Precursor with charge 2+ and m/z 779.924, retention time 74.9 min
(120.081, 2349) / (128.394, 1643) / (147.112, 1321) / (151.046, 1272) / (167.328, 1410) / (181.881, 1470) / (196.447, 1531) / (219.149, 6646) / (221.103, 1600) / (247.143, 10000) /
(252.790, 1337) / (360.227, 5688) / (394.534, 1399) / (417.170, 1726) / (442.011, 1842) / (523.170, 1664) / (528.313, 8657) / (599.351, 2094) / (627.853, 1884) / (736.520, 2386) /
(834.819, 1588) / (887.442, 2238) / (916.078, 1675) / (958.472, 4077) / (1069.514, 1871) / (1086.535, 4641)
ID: VFLIQAC[Carbamidomethyl]QAPQGVK (confidence 99%)
PTMs: carbamidomethylation on C7
Matched intensity: 67%
Backbone bonds with an ion: 8 of 13
From protein: Caspase-8-like (LOC115573378, A0A671WWF6)
Location: 281-294
Protein's organism: Sparus aurata
Observed mass: 1557.833 Da
Residues the ladder does not order: V1-F2, C7-Q8, P10-V13
Ion assignments: 147.112: y1; 528.313: y5; 599.351: y6; 887.442: y8; 958.472: y9; 1086.535: y10; 247.143: b2; 360.227: b3; 1069.514: y10-NH3; 219.149: a2; 120.081: immonium F

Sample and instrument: Sampled organism(s): Sparus aurata. Sample conditions: material: skin mucus; treatment: hypoxia. Proteolytic enzyme: trypsin. The measurements were made on Q Exactive.